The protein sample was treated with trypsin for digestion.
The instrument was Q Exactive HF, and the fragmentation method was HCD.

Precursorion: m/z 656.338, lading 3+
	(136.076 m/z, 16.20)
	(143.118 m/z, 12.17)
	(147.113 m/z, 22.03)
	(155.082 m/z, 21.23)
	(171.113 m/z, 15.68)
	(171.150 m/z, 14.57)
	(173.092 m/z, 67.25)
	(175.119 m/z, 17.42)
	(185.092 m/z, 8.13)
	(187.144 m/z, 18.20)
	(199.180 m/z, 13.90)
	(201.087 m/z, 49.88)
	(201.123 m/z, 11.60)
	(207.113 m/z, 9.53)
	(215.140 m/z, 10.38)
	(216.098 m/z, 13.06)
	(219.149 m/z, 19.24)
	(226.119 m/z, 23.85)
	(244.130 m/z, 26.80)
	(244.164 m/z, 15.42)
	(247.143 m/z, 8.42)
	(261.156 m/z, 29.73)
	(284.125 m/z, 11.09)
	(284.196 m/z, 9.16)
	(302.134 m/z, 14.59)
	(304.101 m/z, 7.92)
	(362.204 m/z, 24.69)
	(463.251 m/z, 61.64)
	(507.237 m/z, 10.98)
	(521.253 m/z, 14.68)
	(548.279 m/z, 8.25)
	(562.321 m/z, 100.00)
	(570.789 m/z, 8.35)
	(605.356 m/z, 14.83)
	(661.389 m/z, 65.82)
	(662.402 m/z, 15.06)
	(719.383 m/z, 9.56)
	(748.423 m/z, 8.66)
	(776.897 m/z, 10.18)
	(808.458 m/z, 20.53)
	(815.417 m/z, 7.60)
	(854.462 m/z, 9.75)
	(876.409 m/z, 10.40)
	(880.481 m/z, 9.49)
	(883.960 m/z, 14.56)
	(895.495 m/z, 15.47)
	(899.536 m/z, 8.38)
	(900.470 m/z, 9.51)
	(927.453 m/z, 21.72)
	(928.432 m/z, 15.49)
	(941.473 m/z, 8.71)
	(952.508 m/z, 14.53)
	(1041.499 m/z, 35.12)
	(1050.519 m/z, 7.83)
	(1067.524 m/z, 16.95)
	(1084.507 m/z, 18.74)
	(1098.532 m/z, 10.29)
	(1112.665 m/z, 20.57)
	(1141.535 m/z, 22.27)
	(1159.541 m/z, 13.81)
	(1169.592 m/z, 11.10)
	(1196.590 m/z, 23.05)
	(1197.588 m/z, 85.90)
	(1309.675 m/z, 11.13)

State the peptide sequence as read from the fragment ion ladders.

The uncharged mass of the precursor at m/z 656.338 (3+) is 1965.992 Da.

y series read C-terminus first; origin at water plus a proton (19.018):
y1 147.113: +128.095 = K
y2 261.156: +114.043 = N
y3 362.204: +101.048 = T
y4 463.251: +101.047 = T
y5 562.321: +99.070 = V
y6 661.389: +99.068 = V
y7 808.458: +147.069 = F
y8 895.495: +87.037 = S
y9 952.508: +57.013 = G
y10 1067.524: +115.016 = D
MH+ exceeds the last y ion by 899.48, corresponding to an open gap

b series, N-terminal residue first, counted from a proton (1.007):
b2 201.087: +200.080 = a gap, perhaps A + E, or C + P
b3 302.134: +101.047 = T
b(n) 900.470: +598.336 = an open gap
b(n) 1159.541: +259.071 = an open gap

Sequence with mass gaps: (200.080 Da)T(598.336 Da)DGSFVVTTNK.

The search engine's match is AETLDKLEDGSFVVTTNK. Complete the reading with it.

200.080 Da is AE, whose residues add up to 200.080.
598.336 Da is LDKLE, whose residues add up to 598.333.
Peptide mass: 1965.990 Da (calculated).

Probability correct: 0.99
Peak identities:
562.321 y5
173.092 a2
661.389 y6
463.251 y4
201.087 b2
261.156 y2
244.130 y2-17
362.204 y3
1196.590 y11
1141.535 b11-18
147.113 y1
808.458 y7
219.149 int FV-28
187.144 int TL-28
1067.524 y10
895.495 y8
302.134 b3
883.960 y16^2+
952.508 y9
1159.541 b11
216.098 int TN
201.123 int VT
1309.675 y12
284.125 b3-18
215.140 int TL
776.897 y14^2+
719.383 y13^2+
900.470 b8
247.143 int FV
1050.519 y10-17